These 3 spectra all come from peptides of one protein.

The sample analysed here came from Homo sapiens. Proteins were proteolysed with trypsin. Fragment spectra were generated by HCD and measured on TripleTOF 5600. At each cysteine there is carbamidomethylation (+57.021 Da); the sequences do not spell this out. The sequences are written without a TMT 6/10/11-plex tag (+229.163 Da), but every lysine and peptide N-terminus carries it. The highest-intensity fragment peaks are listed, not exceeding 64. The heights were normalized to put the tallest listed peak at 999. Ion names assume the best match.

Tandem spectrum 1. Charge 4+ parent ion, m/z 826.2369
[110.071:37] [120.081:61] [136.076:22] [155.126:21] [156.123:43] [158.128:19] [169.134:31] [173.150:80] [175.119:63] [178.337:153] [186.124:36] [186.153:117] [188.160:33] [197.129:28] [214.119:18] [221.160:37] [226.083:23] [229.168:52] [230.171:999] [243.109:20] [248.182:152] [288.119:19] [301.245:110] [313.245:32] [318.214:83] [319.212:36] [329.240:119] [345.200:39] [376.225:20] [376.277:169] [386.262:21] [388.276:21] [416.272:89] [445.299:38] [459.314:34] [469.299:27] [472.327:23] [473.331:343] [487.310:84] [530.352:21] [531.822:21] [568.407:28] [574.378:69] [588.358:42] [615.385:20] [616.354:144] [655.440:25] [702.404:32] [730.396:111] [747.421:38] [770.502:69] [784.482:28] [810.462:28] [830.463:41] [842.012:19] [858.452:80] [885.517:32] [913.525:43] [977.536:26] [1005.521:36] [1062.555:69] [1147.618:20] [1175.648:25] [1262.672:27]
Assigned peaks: 376.28 y1 +K; 473.33 y2 +P; 574.38 y3 +T; 770.50 y5 +PV; 842.01 y11 2+; 329.24 b1 +V; 416.27 b2 +S; 487.31 b3 +A; 616.35 b4 +E; 730.40 b5 +N; 858.45 b6 +Q; 1005.52 b7 +F; 1062.56 b8 +G; 1262.67 b10 +IS; 810.46 b11 2+ +K; 655.44 y4-H2O; 784.48 y10-H2O 2+; 469.30 b3-H2O; 301.25 a1; 388.28 a2; 459.31 a3; 588.36 a4; 702.40 a5; 830.46 a6; 977.54 a7; 169.13 internal PV-CO; 197.13 internal PV; 243.11 internal NQ; 288.12 internal SAE; 445.30 internal SK; 568.41 internal KPL; 913.53 internal PLKSEE; 120.08 F immonium; 230.17 whole tag
Sequences that fit: {"VSAENQFGISKPLKSEEPVTPK": 0.99}

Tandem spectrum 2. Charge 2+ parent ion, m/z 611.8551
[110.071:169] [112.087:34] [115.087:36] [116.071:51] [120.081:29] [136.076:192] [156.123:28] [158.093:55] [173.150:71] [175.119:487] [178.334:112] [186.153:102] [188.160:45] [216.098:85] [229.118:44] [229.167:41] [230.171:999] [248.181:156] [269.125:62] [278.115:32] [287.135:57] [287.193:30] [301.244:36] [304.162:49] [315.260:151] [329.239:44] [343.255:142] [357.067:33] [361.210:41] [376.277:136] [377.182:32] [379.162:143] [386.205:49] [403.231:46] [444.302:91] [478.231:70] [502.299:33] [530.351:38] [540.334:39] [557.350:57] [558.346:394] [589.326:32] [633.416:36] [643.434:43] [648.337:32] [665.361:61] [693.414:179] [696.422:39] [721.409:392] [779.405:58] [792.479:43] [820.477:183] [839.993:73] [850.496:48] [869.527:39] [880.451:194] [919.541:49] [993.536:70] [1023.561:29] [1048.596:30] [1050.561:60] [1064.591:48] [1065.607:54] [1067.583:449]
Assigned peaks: 175.12 y1 +R; 304.16 y2 +E; 403.23 y3 +V; 502.30 y4 +V; 665.36 y5 +Y; 779.41 y6 +N; 880.45 y7 +T; 343.26 b1 +I; 444.30 b2 +T; 558.35 b3 +N; 721.41 b4 +Y; 820.48 b5 +V; 919.54 b6 +V; 1048.60 b7 +E; 158.09 y1-NH3; 287.14 y2-NH3; 386.21 y3-NH3; 648.34 y5-NH3; 540.33 b3-H2O; 315.26 a1; 530.35 a3; 693.41 a4; 792.48 a5; 216.10 internal TN; 229.12 internal VE; 278.12 internal NY; 377.18 internal NYV; 379.16 internal TNY; 478.23 internal TNYV; 112.09 R-NH3 immonium; 136.08 Y immonium; 230.17 whole tag
Sequences that fit: {"ITNYVVER": 0.99}

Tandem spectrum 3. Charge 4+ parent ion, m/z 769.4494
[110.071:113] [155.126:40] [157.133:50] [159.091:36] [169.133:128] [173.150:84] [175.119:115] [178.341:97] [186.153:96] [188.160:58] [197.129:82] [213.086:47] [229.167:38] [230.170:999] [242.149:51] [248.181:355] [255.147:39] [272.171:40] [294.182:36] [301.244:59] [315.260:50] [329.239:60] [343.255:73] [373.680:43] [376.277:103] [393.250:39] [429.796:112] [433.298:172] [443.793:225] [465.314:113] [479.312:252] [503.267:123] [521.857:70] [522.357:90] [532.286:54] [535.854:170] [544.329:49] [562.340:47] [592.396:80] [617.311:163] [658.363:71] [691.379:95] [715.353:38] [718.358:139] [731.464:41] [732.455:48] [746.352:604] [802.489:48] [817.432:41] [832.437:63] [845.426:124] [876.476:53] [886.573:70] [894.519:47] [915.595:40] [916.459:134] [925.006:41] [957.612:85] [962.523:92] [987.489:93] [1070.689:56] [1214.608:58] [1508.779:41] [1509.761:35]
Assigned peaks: 376.28 y1 +K; 433.30 y2 +G; 562.34 y3 +E; 691.38 y4 +E; 343.26 b1 +L; 886.57 b4 +KGE; 443.79 b4 2+; 957.61 b5 +A; 479.31 b5 2+; 535.85 b6 2+ +L; 592.40 b7 2+ +L; 544.33 y3-H2O; 315.26 a1; 230.17 whole tag
Sequences that fit: {"LKGEALLQTPDCEIKEEGK": 0.99}

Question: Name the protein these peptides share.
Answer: Titin (TTN, Q8WZ42).